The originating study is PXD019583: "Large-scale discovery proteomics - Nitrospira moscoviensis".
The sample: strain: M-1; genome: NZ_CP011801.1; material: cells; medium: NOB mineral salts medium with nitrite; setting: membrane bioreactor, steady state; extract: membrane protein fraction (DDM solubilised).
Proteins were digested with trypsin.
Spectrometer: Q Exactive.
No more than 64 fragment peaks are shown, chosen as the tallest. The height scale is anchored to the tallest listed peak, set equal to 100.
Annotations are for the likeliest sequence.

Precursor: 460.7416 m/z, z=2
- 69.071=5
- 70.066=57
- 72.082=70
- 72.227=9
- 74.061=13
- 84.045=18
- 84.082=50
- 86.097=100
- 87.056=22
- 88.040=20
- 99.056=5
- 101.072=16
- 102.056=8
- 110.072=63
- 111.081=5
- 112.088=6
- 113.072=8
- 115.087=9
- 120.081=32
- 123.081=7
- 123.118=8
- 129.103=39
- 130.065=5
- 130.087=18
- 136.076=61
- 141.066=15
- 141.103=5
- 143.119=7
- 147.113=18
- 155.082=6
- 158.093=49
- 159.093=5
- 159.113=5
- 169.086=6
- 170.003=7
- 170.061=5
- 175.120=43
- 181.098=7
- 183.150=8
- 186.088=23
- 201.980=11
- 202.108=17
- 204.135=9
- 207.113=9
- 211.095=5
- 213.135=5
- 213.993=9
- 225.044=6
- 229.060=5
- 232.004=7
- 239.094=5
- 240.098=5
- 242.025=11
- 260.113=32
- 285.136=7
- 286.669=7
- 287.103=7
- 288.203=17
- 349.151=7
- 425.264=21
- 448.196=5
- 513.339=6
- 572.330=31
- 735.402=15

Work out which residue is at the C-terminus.
Arginine (R)

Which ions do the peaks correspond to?
86.097 L/I immonium, 87.056 a1, 110.072 H immonium, 112.088 R-NH3 immonium, 120.081 F immonium, 136.076 Y immonium, 158.093 a2, 175.120 y1, 186.088 b2, 285.136 internal FH, 286.669 y4++, 288.203 y2, 349.151 b3, 425.264 y3, 448.196 internal YFH, 572.330 y4, 735.402 y5

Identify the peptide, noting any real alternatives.
NAYFHIR
P(correct): 98%
Alternatives: none

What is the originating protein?
Histidinol dehydrogenase (hisD, A0A0K2G8J1), residues 74 to 80.

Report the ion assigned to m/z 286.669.
What appears at m/z 286.669 is y4++, namely the last 4 residues (FHIR), charge 2+.

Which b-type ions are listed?
b2 and b3.

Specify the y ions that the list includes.
y1, y2, y3, y4 and y5.